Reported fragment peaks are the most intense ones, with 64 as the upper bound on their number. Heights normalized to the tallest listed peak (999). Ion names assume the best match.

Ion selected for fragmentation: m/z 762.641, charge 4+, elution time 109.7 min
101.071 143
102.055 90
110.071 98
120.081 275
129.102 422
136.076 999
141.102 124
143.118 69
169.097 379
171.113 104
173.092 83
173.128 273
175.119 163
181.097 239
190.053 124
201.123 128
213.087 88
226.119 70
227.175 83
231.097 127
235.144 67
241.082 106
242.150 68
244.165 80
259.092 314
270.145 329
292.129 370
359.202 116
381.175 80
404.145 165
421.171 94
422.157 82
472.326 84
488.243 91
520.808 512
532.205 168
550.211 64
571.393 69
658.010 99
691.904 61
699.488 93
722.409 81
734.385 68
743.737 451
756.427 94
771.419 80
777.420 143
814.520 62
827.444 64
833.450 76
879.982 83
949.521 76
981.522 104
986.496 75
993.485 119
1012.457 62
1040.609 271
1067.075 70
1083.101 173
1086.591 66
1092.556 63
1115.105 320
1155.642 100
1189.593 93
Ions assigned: 175.119: y1, 472.326: y4, 571.393: y5, 699.488: y6, 814.520: y7, 1040.609: y9, 520.808: y9 2+, 1155.642: y10, 691.904: y12 2+, 756.427: y13 2+, 981.522: y17 2+, 1115.105: y20 2+, 743.737: y20 3+, 777.420: y21 3+, 833.450: y23 3+, 259.092: b2, 422.157: b3, 550.211: b4, 949.521: y17-CH4SO 2+, 1083.101: y20-CH4SO 2+, 241.082: b2-H2O, 404.145: b3-H2O, 532.205: b4-H2O, 102.055: a1, 231.097: a2, 141.102: int(PA-CO), 143.118: int(GL-CO), 169.097: int(PA), 171.113: int(GL), 173.092: int(AT), 213.087: int(DP), 226.119: int(QP), 227.175: int(IL), 270.145: int(PAT), 292.129: int(YQ), 421.171: int(EYQ), 101.071: Imm-Q, 120.081: Imm-F, 136.076: Imm-Y
Top hit: EEYQPATPGLGM(ox)FVEVKDPEDKVILAR (99%)
Formula: C136H215N33O44S; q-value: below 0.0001; Organism: Mus musculus; Precursor neutral mass: 3046.535 Da

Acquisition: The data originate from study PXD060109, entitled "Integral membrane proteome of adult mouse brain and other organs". organism=Mus musculus. Recorded for this sample: genotype: wild type; material: lung; extract: integral membrane fraction (carbonate-extracted); time: adult. The protease here was trypsin.